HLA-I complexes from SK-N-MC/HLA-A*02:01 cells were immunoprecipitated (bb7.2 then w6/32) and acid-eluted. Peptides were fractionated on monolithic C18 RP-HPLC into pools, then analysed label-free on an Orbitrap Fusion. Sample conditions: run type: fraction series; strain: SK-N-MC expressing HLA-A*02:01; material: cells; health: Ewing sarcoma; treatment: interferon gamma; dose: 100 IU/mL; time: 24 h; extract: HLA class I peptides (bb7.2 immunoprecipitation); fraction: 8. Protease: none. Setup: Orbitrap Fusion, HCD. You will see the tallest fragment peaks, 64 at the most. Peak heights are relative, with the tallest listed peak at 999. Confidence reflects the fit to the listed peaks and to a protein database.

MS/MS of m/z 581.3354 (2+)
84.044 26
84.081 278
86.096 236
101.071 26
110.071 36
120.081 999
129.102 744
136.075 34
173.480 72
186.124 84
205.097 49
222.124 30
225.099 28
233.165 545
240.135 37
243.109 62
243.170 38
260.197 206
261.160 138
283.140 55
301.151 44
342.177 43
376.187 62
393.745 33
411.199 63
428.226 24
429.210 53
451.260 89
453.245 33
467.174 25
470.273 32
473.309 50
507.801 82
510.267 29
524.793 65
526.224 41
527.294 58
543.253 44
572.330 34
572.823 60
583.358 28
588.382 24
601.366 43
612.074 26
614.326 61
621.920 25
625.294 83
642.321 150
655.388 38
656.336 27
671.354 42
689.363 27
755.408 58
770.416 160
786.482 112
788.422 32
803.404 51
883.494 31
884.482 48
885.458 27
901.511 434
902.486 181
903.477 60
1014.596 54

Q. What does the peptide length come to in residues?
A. Its length is 10 residues.

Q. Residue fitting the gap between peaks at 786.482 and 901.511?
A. Gap 115.029: aspartate (D), residue mass 115.027.

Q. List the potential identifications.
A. {"FLDGKQNVKL": "almost certain"}

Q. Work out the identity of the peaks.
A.
* 84.04 = Imm-Q-NH3
* 84.08 = Imm-K-NH3
* 86.10 = Imm-L/I
* 101.07 = Imm-Q
* 120.08 = Imm-F
* 186.12 = internal GK
* 233.17 = a2
* 243.11 = internal QN
* 243.17 = y2-NH3
* 260.20 = y2
* 261.16 = b2
* 301.15 = internal DGK
* 342.18 = internal QNV
* 376.19 = b3
* 393.75 = y7++
* 428.23 = internal GKQN
* 429.21 = internal DGKQ
* 451.26 = y8++
* 470.27 = internal KQNV
* 473.31 = y4
* 507.80 = y9++
* 572.33 = parent-H2O++
* 572.82 = parent-NH3++
* 601.37 = y5
* 671.35 = b6-H2O
* 689.36 = b6
* 786.48 = y7
* 803.40 = b7
* 883.49 = y8-H2O
* 884.48 = y8-NH3
* 901.51 = y8
* 1014.60 = y9

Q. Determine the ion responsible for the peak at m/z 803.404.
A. You are looking at b7 at m/z 803.404, which corresponds to the first 7 residues (FLDGKQN), charge 1+.